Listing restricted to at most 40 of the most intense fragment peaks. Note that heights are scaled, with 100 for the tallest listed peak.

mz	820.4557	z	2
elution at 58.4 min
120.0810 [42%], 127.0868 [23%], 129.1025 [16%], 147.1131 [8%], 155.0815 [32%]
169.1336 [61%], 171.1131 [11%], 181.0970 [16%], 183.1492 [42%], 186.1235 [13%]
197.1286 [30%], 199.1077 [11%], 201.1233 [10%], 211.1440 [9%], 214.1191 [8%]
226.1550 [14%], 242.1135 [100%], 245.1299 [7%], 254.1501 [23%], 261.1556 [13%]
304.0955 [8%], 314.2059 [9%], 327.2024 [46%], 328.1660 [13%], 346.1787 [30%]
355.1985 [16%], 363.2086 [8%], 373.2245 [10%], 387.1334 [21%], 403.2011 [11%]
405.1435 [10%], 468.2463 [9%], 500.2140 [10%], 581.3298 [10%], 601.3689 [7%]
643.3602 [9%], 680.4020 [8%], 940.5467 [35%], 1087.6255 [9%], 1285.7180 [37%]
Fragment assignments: 147.1131 is y1 | 261.1556 is y2 | 601.3689 is y5 | 940.5467 is y8 | 1087.6255 is y9 | 1285.7180 is y11 | 643.3602 is y11(2+) | 242.1135 is b3 | 355.1985 is b4 | 129.1025 is y1-H2O | 214.1191 is a3 | 327.2024 is a4 | 328.1660 is int. PTF-H2O | 346.1787 is int. PTF | 468.2463 is int. PLEQ | 581.3298 is int. PLEQL | 680.4020 is int. PLEQLV | 120.0810 is immonium F
Top candidate: SGPLPTFPLEQLVNK
Match confidence: 99%
PTMs: none
Formula: C76H122N18O22
Theoretical neutral mass: 1638.8981 Da
Mass error: -0.8 ppm
Cleavages seen: 7 of 14
Organism: Mus musculus
Observed mass: 1638.897 Da

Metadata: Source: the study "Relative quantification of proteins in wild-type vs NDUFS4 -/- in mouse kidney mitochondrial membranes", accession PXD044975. The sample under study is from Mus musculus. Sample conditions: material: kidney mitochondrial membranes; genotype: Ndufs4 knockout (-/-); health: Leigh syndrome model; time: age 4-5 weeks. The protease used was trypsin. Acquisition: HCD on Q Exactive HF.